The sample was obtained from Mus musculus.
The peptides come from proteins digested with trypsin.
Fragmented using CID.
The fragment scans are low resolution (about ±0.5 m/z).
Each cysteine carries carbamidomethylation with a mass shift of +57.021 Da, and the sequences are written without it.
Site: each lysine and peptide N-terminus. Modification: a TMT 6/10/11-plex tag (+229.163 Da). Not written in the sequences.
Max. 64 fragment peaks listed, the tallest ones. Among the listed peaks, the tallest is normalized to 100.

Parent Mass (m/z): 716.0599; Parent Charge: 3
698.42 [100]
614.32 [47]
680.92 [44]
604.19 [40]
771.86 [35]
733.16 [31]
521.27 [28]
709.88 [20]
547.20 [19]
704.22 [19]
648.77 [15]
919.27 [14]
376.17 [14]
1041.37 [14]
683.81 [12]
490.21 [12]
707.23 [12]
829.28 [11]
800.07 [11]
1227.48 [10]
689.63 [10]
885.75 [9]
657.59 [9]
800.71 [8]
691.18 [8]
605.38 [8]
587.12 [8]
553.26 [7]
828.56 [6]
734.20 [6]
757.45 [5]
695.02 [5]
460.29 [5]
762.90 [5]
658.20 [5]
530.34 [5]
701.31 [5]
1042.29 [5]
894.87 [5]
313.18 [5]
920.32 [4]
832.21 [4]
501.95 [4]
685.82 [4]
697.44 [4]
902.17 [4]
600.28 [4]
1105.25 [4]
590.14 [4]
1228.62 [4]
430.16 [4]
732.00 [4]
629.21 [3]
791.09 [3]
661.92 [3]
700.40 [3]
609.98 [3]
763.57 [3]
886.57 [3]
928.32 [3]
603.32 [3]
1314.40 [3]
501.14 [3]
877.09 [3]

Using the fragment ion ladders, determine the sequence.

The precursor, m/z 716.0599 with charge state 3+, has neutral mass 2145.158 Da.

y series, C-terminal residue first, counted from water plus a proton (19.018):
y1 376.17: +357.15 = K(+229.16)
y2 490.21: +114.04 = N
y3 547.20: +56.99 = G
y4 604.19: +56.99 = G
y5 733.16: +128.97 = E
y6 832.21: +99.05 = V
y7 919.27: +87.06 = S
From the end of the y ladder to the whole peptide (MH+): 1226.90 = a gap, left open

b ions, from the N-terminus, starting at a proton (1.007):
b2 430.16: +429.15 = a gap that could be A + E, or L/I + S, or T + V, after taking off the terminal +229.16
b3 501.14: +70.98 = A
b(n) 629.21: +128.07 = a gap that could be Q, or A + G
b(n) 757.45: +128.24 = Q
b(n) 928.32: +170.87 = a gap that could be G + N
b(n) 1041.37: +113.05 = L/I
b(n) 1227.48: +186.11 = W

Combined: <gap 429.15>A<gap 128.07>Q<gap 170.87>LWSVEGGNK. These steps give only the mass of each gap. Mass does not tell L from I, so L stands for either.

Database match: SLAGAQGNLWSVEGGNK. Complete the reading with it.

- (+229.16)-SL: calculated 429.279, observed 429.15
- GA: calculated 128.059, observed 128.07
- GN: calculated 171.064, observed 170.87
Calculated mass 2145.158 Da; observed 2145.158 Da.

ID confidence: confident
Identified fragments:
376.17 y1
430.16 b2
460.29 y7++
490.21 y2
501.14 b3
521.27 b9++
547.20 y3
553.26 y8++
587.12 y4-NH3
604.19 y4
605.38 y4 13C
609.98 y9++
614.32 b10++
629.21 b5
648.77 b11-H2O++
657.59 b11++ or y10-H2O++
698.42 b12-H2O++
707.23 b12++
709.88 parent-H2O+++
733.16 y5
734.20 y5 13C
757.45 b6
762.90 b13-H2O++
771.86 b13++
800.07 b14++
829.28 b15++
832.21 y6
885.75 b16++
919.27 y7
920.32 y7 13C
928.32 b8
1041.37 b9
1042.29 b9 13C
1227.48 b10
1228.62 b10 13C